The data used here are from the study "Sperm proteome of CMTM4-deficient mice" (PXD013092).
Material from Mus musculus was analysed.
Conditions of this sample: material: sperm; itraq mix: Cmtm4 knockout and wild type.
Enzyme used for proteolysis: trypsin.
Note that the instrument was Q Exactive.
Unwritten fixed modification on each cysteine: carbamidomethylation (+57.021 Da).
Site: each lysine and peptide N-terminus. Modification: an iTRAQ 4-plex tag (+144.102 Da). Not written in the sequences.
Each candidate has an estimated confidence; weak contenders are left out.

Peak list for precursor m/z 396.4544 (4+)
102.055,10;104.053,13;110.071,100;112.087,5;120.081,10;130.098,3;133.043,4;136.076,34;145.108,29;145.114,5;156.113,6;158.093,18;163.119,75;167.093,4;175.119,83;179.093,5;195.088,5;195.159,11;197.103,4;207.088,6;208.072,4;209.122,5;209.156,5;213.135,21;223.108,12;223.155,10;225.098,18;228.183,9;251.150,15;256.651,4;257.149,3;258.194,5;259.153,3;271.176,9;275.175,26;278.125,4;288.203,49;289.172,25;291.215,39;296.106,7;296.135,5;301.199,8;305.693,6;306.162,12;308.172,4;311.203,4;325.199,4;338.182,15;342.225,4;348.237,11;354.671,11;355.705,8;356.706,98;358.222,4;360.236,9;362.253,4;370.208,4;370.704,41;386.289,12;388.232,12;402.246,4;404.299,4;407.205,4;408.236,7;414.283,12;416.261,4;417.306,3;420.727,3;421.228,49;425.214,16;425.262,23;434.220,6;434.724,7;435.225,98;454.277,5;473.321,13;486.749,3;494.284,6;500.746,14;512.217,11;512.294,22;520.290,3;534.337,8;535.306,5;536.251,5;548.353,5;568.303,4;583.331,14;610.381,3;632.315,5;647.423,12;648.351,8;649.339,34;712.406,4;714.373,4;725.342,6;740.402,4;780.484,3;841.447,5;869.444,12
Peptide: KCYEMASHLR, 90%
Modified residues: only the fixed ones | Formula: C62[13C]6H111N19[15N]2O18S2 | Precursor mass error: -7.2 ppm | Explained intensity: 52% | Backbone bonds with an ion: 9 of 9 | Protein match: Profilin-1 (Pfn1, P62962) | Position in protein: 127-136
Assigned peaks: 110.071 is imm. H | 435.225 is b4 2+ | 175.119 is y1 | 288.203 is y2 | 370.704 is b3 2+ | 136.076 is imm. Y | 145.108 is intact tag | 289.172 is b2 2+ | 425.262 is y3 | 512.294 is y4 | 213.135 is y3 2+ | 225.098 is internal SH | 158.093 is y1-NH3 | 338.182 is internal SHL | 251.150 is internal HL | 583.331 is y5 | 500.746 is b5 2+ | 104.053 is imm. M | 869.444 is b4 | 102.055 is imm. E | 223.155 is internal HL-CO | 271.176 is y2-NH3 | 408.236 is y3-NH3 | 207.088 is internal SH-H2O | 494.284 is y4-H2O | 296.135 is internal ASH | 209.156 is b1 2+ | 112.087 is imm. R-NH3 | 841.447 is a4 | 256.651 is y4 2+ | 133.043 is imm. C(cam) | 714.373 is y6 | 712.406 is a3 | 740.402 is b3 | 278.125 is internal ASH-H2O | 197.103 is internal SH-CO | 417.306 is b1